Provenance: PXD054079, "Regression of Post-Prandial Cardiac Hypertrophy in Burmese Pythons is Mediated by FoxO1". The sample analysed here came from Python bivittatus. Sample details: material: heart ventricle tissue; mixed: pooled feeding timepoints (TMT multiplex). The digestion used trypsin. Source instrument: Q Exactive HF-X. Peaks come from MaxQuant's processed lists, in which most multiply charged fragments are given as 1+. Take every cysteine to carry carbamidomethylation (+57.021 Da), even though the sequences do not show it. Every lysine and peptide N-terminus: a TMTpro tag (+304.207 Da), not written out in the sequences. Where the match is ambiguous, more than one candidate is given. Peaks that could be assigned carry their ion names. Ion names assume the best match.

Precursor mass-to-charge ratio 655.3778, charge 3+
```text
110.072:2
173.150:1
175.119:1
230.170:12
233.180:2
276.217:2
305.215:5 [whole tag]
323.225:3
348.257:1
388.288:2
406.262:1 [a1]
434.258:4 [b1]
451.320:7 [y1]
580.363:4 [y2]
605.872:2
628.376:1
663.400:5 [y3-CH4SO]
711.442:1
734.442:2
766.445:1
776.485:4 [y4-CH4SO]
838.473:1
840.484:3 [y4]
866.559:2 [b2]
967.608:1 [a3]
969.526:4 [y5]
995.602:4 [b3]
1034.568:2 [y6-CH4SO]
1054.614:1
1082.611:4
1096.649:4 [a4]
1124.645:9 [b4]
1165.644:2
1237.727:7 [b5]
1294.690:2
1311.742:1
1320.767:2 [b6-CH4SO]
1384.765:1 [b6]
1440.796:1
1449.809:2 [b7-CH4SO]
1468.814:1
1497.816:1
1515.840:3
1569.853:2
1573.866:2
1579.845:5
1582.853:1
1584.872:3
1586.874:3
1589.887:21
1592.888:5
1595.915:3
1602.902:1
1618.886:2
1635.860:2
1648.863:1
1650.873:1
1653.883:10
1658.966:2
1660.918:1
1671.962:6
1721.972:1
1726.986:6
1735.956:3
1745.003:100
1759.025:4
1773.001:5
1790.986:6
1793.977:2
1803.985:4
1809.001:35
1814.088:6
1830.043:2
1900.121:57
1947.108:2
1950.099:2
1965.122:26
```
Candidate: EKEELM(+15.99)EK
Match confidence: 90%
PTMs: oxidation on M6; Monoisotopic mass: 1963.1118 Da; Precursor error: -0.1 ppm; Intensity explained: 16%; Backbone bonds with an ion: 7 of 7; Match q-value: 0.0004; From protein: Moesin (MSN, A0A9F2WEY8); Protein's organism: Python bivittatus; Stretches of unproven order: none